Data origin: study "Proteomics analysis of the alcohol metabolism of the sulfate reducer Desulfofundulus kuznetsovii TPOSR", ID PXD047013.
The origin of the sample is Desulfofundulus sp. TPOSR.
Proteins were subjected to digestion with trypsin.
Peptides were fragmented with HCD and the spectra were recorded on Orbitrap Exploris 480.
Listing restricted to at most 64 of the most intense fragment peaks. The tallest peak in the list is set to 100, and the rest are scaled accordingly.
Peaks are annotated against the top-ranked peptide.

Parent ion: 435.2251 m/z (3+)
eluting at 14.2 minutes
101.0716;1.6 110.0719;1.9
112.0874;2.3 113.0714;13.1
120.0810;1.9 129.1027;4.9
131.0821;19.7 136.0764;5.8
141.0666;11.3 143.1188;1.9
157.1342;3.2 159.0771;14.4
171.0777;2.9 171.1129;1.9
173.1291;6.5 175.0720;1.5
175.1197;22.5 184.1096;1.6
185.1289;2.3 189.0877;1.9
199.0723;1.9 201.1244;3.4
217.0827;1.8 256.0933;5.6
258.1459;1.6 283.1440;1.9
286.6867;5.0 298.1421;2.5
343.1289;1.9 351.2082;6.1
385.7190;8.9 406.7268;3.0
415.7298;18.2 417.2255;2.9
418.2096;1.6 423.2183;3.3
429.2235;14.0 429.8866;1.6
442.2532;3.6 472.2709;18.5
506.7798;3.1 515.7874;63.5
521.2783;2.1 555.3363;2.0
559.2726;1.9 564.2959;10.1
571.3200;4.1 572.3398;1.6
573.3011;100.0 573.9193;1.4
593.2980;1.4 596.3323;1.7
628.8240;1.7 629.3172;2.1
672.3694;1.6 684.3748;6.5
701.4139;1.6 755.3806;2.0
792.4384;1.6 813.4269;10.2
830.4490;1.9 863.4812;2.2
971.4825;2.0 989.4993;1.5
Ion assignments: 573.3011: y9²⁺, 515.7874: y8²⁺, 175.1197: y1, 131.0821: a2, 472.2709: y7²⁺, 415.7298: y6²⁺, 159.0771: b2, 429.2235: prec-H2O³⁺, 141.0666: b2-H2O, 813.4269: y6-NH3, 564.2959: y9-H2O²⁺, 684.3748: y5-NH3, 173.1291: SI-CO internal, 351.2082: y5²⁺, 256.0933: b3-H2O, 286.6867: y4²⁺, 442.2532: y3-NH3, 201.1244: SI internal, 506.7798: y8-H2O²⁺, 406.7268: y6-H2O²⁺, 112.0874: R-NH3 immonium, 555.3363: y4-NH3, 830.4490: y6, 189.0877: TD-CO internal, 199.0723: TD-H2O internal, 343.1289: b4-H2O, 217.0827: TD internal, 101.0716: Q immonium, 701.4139: y5
Likeliest peptide: GTDSIEEIQRR
Est. probability: 0.99
Bond coverage: 7 of 10; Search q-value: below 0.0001; Protein match: Guanylate kinase (gmk, A0A1M6BQT3); Protein positions: 131-141; Measured neutral mass: 1302.653 Da